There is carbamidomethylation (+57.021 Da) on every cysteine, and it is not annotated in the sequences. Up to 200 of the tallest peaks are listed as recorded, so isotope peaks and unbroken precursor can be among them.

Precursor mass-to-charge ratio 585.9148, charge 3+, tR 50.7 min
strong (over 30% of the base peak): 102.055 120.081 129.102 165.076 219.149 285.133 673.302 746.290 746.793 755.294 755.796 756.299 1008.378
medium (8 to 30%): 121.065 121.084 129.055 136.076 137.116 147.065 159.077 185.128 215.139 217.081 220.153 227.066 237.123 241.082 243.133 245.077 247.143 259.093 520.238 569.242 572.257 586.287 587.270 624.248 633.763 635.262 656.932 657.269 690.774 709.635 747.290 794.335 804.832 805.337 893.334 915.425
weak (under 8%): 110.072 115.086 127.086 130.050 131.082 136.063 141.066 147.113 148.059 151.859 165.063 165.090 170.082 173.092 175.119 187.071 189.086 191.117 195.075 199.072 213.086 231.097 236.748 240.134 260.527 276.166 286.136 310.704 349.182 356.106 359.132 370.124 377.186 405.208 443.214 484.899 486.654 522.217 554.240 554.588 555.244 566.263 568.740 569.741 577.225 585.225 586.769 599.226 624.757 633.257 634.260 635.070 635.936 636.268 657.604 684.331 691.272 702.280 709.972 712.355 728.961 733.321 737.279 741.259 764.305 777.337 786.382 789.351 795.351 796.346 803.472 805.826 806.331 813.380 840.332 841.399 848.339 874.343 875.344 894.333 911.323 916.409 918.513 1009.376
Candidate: FVEDEKDEEDN(deam)ETR - near certain
Modified residues: deamidation on N11 | Precursor mass error: +6.1 ppm | Matched intensity: 42% | Bond coverage: 12 of 13 | Source protein: Leucine-rich repeat-containing protein 1 (LRRC1, Q9BTT6) | Location: 460-473 | Observed mass: 1754.723 Da | Residues the ladder does not order: D7-E8
Ions assigned: a2 (219.149), Imm-F (120.081), y12++ (755.294), y12++ 13C (755.796), y6-H2O (746.290), y8 (1008.378), y12++ 13C2 (756.299), Imm-E (102.055), b2 (247.143), y13++ (804.832), y11++ (690.774), y6-H2O 13C (747.290), y13++ 13C (805.337), y10-H2O++ (624.248), y4 (520.238), y5 (635.262), a2 13C (220.153), Imm-F 13C (121.084), y10++ (633.257), y2 (276.166), y8 13C (1009.376), y3 (405.208), y6 (764.305), y7-H2O (875.344), y9++ (568.740), y11++ 13C (691.272), y1 (175.119), y5 13C (636.268)

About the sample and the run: Sampled organism(s): Homo sapiens. Conditions of this sample: material: FFPE prostate tissue; extract: whole cell protein extract; method: super-SILAC spike-in, SAX fractionation, Q Exactive. The proteins were cleaved with trypsin. Fragmentation was done with HCD.